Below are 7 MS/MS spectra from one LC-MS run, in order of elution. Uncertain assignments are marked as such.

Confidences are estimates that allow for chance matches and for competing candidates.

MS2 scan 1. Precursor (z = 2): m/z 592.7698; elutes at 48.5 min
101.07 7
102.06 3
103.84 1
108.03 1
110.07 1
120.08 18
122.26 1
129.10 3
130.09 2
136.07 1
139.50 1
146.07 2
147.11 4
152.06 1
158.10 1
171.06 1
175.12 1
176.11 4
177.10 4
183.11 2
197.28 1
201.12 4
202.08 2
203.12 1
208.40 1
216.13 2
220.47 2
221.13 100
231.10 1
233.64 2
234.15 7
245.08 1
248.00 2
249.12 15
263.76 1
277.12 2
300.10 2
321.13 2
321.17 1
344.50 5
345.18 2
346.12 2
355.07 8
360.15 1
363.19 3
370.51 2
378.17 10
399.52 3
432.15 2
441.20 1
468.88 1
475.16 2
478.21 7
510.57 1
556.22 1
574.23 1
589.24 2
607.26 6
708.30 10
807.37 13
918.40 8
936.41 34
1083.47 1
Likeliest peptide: TFEVTEDESK
ID confidence: firm
Also possible: none
Elemental formula: C50H77N11O22 | Theoretical neutral mass: 1183.5245 Da | Precursor error: +0.5 ppm | Cleavages seen: 9 of 9
Ion assignments:
101.07 7 n/a
102.06 3 immonium E
103.84 1 n/a
108.03 1 n/a
110.07 1 n/a
120.08 18 immonium F
122.26 1 n/a
129.10 3 y1-H2O
130.09 2 y1-NH3
136.07 1 n/a
139.50 1 n/a
146.07 2 n/a
147.11 4 y1
152.06 1 n/a
158.10 1 n/a
171.06 1 n/a
175.12 1 n/a
176.11 4 n/a
177.10 4 n/a
183.11 2 int VT-H2O
197.28 1 n/a
201.12 4 int VT
202.08 2 n/a
203.12 1 n/a
208.40 1 n/a
216.13 2 y2-H2O
220.47 2 n/a
221.13 100 a2
231.10 1 int TE
233.64 2 n/a
234.15 7 y2
245.08 1 int ED
248.00 2 n/a
249.12 15 b2
263.76 1 n/a
277.12 2 int FE
300.10 2 n/a
321.13 2 n/a
321.17 1 n/a
344.50 5 n/a
345.18 2 y3-H2O
346.12 2 int TED
355.07 8 n/a
360.15 1 b3-H2O
363.19 3 y3
370.51 2 n/a
378.17 10 b3
399.52 3 n/a
432.15 2 n/a
441.20 1 n/a
468.88 1 n/a
475.16 2 int TEDE
478.21 7 y4
510.57 1 n/a
556.22 1 n/a
574.23 1 n/a
589.24 2 y5-H2O
607.26 6 y5
708.30 10 y6
807.37 13 y7
918.40 8 y8-H2O
936.41 34 y8
1083.47 1 y9

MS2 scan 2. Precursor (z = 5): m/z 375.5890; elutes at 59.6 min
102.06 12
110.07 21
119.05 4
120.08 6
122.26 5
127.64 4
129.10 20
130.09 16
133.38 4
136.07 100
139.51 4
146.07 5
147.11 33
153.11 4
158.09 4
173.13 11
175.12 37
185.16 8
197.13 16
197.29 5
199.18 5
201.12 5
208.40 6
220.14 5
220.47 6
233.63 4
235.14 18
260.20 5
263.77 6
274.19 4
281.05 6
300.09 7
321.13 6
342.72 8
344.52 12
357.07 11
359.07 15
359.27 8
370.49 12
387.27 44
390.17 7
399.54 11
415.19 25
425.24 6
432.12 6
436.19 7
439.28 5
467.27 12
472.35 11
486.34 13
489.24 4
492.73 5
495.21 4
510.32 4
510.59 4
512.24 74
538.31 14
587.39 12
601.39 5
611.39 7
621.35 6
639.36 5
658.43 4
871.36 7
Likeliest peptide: QLAHDGHELVYVPCHR
ID confidence: tentative
Also possible: none
Ion assignments:
102.06 12 immonium E
110.07 21 immonium H
119.05 4 n/a
120.08 6 n/a
122.26 5 n/a
127.64 4 n/a
129.10 20 n/a
130.09 16 n/a
133.38 4 n/a
136.07 100 immonium Y
139.51 4 n/a
146.07 5 n/a
147.11 33 n/a
153.11 4 n/a
158.09 4 y1-NH3
173.13 11 n/a
175.12 37 y1
185.16 8 n/a
197.13 16 n/a
197.29 5 n/a
199.18 5 n/a
201.12 5 n/a
208.40 6 n/a
220.14 5 n/a
220.47 6 n/a
233.63 4 n/a
235.14 18 n/a
260.20 5 n/a
263.77 6 n/a
274.19 4 n/a
281.05 6 n/a
300.09 7 n/a
321.13 6 n/a
342.72 8 n/a
344.52 12 n/a
357.07 11 n/a
359.07 15 n/a
359.27 8 n/a
370.49 12 n/a
387.27 44 n/a
390.17 7 n/a
399.54 11 n/a
415.19 25 y3
425.24 6 n/a
432.12 6 n/a
436.19 7 b8-NH3++
439.28 5 n/a
467.27 12 n/a
472.35 11 n/a
486.34 13 n/a
489.24 4 n/a
492.73 5 b9-NH3++
495.21 4 y4-NH3
510.32 4 n/a
510.59 4 n/a
512.24 74 y4
538.31 14 n/a
587.39 12 n/a
601.39 5 n/a
611.39 7 n/a
621.35 6 n/a
639.36 5 n/a
658.43 4 n/a
871.36 7 b8-NH3

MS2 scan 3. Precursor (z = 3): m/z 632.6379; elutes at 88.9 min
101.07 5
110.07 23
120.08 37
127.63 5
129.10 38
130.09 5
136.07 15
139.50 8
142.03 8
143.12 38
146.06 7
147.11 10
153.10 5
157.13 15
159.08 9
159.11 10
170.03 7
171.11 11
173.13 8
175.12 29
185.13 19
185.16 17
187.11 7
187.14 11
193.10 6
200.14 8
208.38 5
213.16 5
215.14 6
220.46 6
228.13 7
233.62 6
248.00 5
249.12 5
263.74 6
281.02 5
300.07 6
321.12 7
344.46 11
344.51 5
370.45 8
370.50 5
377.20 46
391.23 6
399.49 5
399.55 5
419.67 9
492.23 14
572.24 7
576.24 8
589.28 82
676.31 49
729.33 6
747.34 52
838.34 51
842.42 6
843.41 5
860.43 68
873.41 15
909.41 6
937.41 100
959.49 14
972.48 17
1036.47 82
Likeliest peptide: KGEM[+15.9949]NFDVVIASPDAMR
ID confidence: firm
Also possible: none
Elemental formula: C80H130N22O27S2 | Theoretical neutral mass: 1894.8917 Da | Precursor error: +0.1 ppm | Cleavages seen: 10 of 16
Ion assignments:
101.07 5 n/a
110.07 23 n/a
120.08 37 immonium F
127.63 5 n/a
129.10 38 n/a
130.09 5 n/a
136.07 15 n/a
139.50 8 n/a
142.03 8 n/a
143.12 38 n/a
146.06 7 n/a
147.11 10 n/a
153.10 5 n/a
157.13 15 int IA-CO
159.08 9 int AS
159.11 10 n/a
170.03 7 n/a
171.11 11 n/a
173.13 8 n/a
175.12 29 y1
185.13 19 int IA
185.16 17 int VI-CO
187.11 7 n/a
187.14 11 n/a
193.10 6 n/a
200.14 8 n/a
208.38 5 n/a
213.16 5 int VI
215.14 6 n/a
220.46 6 n/a
228.13 7 n/a
233.62 6 n/a
248.00 5 n/a
249.12 5 n/a
263.74 6 n/a
281.02 5 n/a
300.07 6 n/a
321.12 7 n/a
344.46 11 n/a
344.51 5 n/a
370.45 8 n/a
370.50 5 n/a
377.20 46 y3
391.23 6 n/a
399.49 5 n/a
399.55 5 n/a
419.67 9 b7++
492.23 14 y4
572.24 7 y5-NH3
576.24 8 b5
589.28 82 y5
676.31 49 y6
729.33 6 y7-H2O
747.34 52 y7
838.34 51 b7
842.42 6 y8-H2O
843.41 5 y8-NH3
860.43 68 y8
873.41 15 b8-CH4SO
909.41 6 a8
937.41 100 b8
959.49 14 y9
972.48 17 b9-CH4SO
1036.47 82 b9

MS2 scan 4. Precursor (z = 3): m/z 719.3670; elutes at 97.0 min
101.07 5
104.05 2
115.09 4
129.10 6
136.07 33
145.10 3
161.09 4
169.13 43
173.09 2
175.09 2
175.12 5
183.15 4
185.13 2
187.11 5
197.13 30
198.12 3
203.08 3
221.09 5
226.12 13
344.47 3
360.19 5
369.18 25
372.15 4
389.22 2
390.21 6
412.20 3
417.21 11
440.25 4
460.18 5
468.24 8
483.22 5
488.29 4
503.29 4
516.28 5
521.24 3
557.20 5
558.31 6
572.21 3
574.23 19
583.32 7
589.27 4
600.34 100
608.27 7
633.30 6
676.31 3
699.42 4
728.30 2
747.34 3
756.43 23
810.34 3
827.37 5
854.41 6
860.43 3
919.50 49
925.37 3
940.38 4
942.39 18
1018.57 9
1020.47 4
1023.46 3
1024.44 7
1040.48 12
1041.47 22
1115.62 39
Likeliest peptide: MAQENPGVDVPVYGVPINTR
ID confidence: firm
Also possible: none
Elemental formula: C94H150N26O30S | Theoretical neutral mass: 2155.0732 Da | Precursor error: +2.8 ppm | Cleavages seen: 15 of 19
Ion assignments:
101.07 5 immonium Q
104.05 2 immonium M
115.09 4 n/a
129.10 6 n/a
136.07 33 immonium Y
145.10 3 n/a
161.09 4 n/a
169.13 43 int VP-CO
173.09 2 n/a
175.09 2 a2
175.12 5 y1
183.15 4 n/a
185.13 2 n/a
187.11 5 n/a
197.13 30 int VP
198.12 3 n/a
203.08 3 b2
221.09 5 int YG
226.12 13 n/a
344.47 3 n/a
360.19 5 int PVY
369.18 25 int PGVD
372.15 4 int QEN
389.22 2 n/a
390.21 6 y3
412.20 3 n/a
417.21 11 int PVYG
440.25 4 n/a
460.18 5 b4
468.24 8 int PGVDV
483.22 5 n/a
488.29 4 n/a
503.29 4 y4
516.28 5 int PVYGV
521.24 3 n/a
557.20 5 b5-NH3
558.31 6 y10++
572.21 3 n/a
574.23 19 b5
583.32 7 y5-NH3
589.27 4 n/a
600.34 100 y5
608.27 7 n/a
633.30 6 n/a
676.31 3 n/a
699.42 4 y6
728.30 2 b7
747.34 3 n/a
756.43 23 y7
810.34 3 b8-NH3
827.37 5 b8
854.41 6 n/a
860.43 3 n/a
919.50 49 y8
925.37 3 b9-NH3
940.38 4 n/a
942.39 18 b9
1018.57 9 y9
1020.47 4 n/a
1023.46 3 b10-H2O
1024.44 7 b10-NH3
1040.48 12 n/a
1041.47 22 b10
1115.62 39 y10
Another precursor seems to contribute: ATPQWFVSMDQK (2+), giving b2 173.09, y4 521.24, y5 608.27, y7 854.41, y8 1040.48

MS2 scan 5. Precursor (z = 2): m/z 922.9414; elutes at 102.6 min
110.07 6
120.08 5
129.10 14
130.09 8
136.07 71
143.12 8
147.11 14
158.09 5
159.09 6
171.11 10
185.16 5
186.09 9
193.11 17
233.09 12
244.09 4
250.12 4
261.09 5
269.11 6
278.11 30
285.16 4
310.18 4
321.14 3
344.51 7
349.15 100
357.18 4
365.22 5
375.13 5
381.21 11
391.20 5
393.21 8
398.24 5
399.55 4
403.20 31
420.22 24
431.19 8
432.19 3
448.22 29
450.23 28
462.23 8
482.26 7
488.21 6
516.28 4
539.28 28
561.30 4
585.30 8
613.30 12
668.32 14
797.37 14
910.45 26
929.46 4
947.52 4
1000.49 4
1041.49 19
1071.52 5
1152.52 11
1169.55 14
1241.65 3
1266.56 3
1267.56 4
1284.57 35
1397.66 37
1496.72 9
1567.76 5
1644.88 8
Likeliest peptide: YNAVIDQMLEEGTAYK
ID confidence: firm
Also possible: none
Elemental formula: C81H125N19O28S | Theoretical neutral mass: 1843.8662 Da | Precursor error: +1.1 ppm | Cleavages seen: 14 of 15
Ion assignments:
110.07 6 n/a
120.08 5 n/a
129.10 14 y1-H2O
130.09 8 y1-NH3
136.07 71 immonium Y
143.12 8 int AV-CO
147.11 14 y1
158.09 5 int NA-CO
159.09 6 n/a
171.11 10 int AV
185.16 5 n/a
186.09 9 int NA
193.11 17 n/a
233.09 12 n/a
244.09 4 int DQ
250.12 4 a2
261.09 5 b2-NH3
269.11 6 n/a
278.11 30 b2
285.16 4 int NAV
310.18 4 y2
321.14 3 n/a
344.51 7 n/a
349.15 100 b3
357.18 4 int IDQ
365.22 5 n/a
375.13 5 int DQM
381.21 11 y3
391.20 5 n/a
393.21 8 n/a
398.24 5 int NAVI
399.55 4 n/a
403.20 31 n/a
420.22 24 a4
431.19 8 b4-NH3
432.19 3 n/a
448.22 29 b4
450.23 28 n/a
462.23 8 n/a
482.26 7 y4
488.21 6 int IDQM
516.28 4 n/a
539.28 28 y5
561.30 4 b5
585.30 8 n/a
613.30 12 n/a
668.32 14 y6
797.37 14 y7
910.45 26 y8
929.46 4 n/a
947.52 4 n/a
1000.49 4 n/a
1041.49 19 y9
1071.52 5 n/a
1152.52 11 y10-NH3
1169.55 14 y10
1241.65 3 n/a
1266.56 3 y11-H2O
1267.56 4 y11-NH3
1284.57 35 y11
1397.66 37 y12
1496.72 9 y13
1567.76 5 y14
1644.88 8 n/a

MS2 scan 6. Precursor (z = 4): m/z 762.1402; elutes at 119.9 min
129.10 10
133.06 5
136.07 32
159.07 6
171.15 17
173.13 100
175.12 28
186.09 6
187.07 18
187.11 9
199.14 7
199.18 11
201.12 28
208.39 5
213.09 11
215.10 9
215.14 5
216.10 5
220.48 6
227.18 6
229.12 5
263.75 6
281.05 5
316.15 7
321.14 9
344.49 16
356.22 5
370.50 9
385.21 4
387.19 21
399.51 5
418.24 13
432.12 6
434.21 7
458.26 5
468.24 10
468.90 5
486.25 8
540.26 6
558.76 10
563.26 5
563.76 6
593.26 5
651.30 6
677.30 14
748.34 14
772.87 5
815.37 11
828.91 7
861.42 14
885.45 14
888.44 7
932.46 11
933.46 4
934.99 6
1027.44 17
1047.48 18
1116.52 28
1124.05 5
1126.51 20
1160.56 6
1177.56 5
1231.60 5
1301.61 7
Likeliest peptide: SIDAVVDVTNYVLLELGQPMHAFDKDR
ID confidence: firm
Also possible: none
Elemental formula: C135H213N35O43S | Theoretical neutral mass: 3044.5277 Da | Precursor error: +1.3 ppm | Cleavages seen: 13 of 26
Ion assignments:
129.10 10 n/a
133.06 5 n/a
136.07 32 immonium Y
159.07 6 int DA-CO
171.15 17 int VV-CO
173.13 100 a2
175.12 28 y1
186.09 6 int GQ
187.07 18 int DA
187.11 9 int VD-CO
199.14 7 int VV
199.18 11 int LL-CO
201.12 28 b2
208.39 5 n/a
213.09 11 n/a
215.10 9 int VD
215.14 5 n/a
216.10 5 int TN
220.48 6 n/a
227.18 6 int LL
229.12 5 int ID
263.75 6 n/a
281.05 5 n/a
316.15 7 b3
321.14 9 n/a
344.49 16 n/a
356.22 5 int LLE
370.50 9 n/a
385.21 4 int DAVV
387.19 21 b4
399.51 5 n/a
418.24 13 y3
432.12 6 n/a
434.21 7 n/a
458.26 5 n/a
468.24 10 b5-H2O
468.90 5 n/a
486.25 8 b5
540.26 6 n/a
558.76 10 y9++
563.26 5 n/a
563.76 6 n/a
593.26 5 n/a
651.30 6 y11++
677.30 14 n/a
748.34 14 n/a
772.87 5 n/a
815.37 11 n/a
828.91 7 y14++
861.42 14 n/a
885.45 14 y15++
888.44 7 y7
932.46 11 n/a
933.46 4 n/a
934.99 6 y16++
1027.44 17 n/a
1047.48 18 n/a
1116.52 28 y9
1124.05 5 y19++
1126.51 20 n/a
1160.56 6 b11-NH3
1177.56 5 b11
1231.60 5 n/a
1301.61 7 y11
Another precursor seems to contribute: WDRDELPDVIDALANEMQR (3+), giving y3 434.21, y4 563.26, y5 677.30, y6 748.34, b6 815.37, y7 861.42, y8 932.46, b8 1027.44, y9 1047.48, b9 1126.51

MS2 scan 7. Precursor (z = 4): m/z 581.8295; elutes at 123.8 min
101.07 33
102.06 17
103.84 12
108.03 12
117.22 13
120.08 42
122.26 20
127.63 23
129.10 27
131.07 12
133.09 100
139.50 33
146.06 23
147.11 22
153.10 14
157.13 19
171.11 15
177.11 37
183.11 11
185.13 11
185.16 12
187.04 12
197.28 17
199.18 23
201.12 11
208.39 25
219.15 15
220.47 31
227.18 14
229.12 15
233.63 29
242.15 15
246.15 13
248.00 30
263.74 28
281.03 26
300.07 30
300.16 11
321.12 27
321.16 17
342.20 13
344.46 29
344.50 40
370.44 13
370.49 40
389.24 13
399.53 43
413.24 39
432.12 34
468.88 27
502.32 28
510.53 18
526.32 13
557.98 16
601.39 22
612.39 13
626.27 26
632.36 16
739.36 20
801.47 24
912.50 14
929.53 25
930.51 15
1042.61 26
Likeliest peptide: AGTGIDELLDAILLQAEVLELK
ID confidence: good
Also possible: none
Elemental formula: C104H178N24O35 | Theoretical neutral mass: 2323.2886 Da | Precursor error: +0.1 ppm | Cleavages seen: 7 of 21
Ion assignments:
101.07 33 a2
102.06 17 immonium E
103.84 12 n/a
108.03 12 n/a
117.22 13 n/a
120.08 42 n/a
122.26 20 n/a
127.63 23 n/a
129.10 27 y1-H2O
131.07 12 n/a
133.09 100 n/a
139.50 33 n/a
146.06 23 n/a
147.11 22 y1
153.10 14 n/a
157.13 19 n/a
171.11 15 n/a
177.11 37 n/a
183.11 11 n/a
185.13 11 n/a
185.16 12 n/a
187.04 12 n/a
197.28 17 n/a
199.18 23 n/a
201.12 11 n/a
208.39 25 n/a
219.15 15 n/a
220.47 31 n/a
227.18 14 n/a
229.12 15 n/a
233.63 29 n/a
242.15 15 n/a
246.15 13 n/a
248.00 30 n/a
263.74 28 n/a
281.03 26 n/a
300.07 30 n/a
300.16 11 n/a
321.12 27 n/a
321.16 17 n/a
342.20 13 n/a
344.46 29 n/a
344.50 40 n/a
370.44 13 n/a
370.49 40 n/a
389.24 13 y3
399.53 43 n/a
413.24 39 n/a
432.12 34 n/a
468.88 27 n/a
502.32 28 y4
510.53 18 n/a
526.32 13 n/a
557.98 16 n/a
601.39 22 y5
612.39 13 n/a
626.27 26 b7-H2O
632.36 16 n/a
739.36 20 b8-H2O
801.47 24 y7
912.50 14 y8-NH3
929.53 25 y8
930.51 15 n/a
1042.61 26 y9

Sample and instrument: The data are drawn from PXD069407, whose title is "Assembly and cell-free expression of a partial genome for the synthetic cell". Conditions of this sample: material: cell-free expression reaction (PURE system); time: 16 h at 37 °C; extract: tryptic digest. For digestion, trypsin was used. Acquisition instrument: Q Exactive.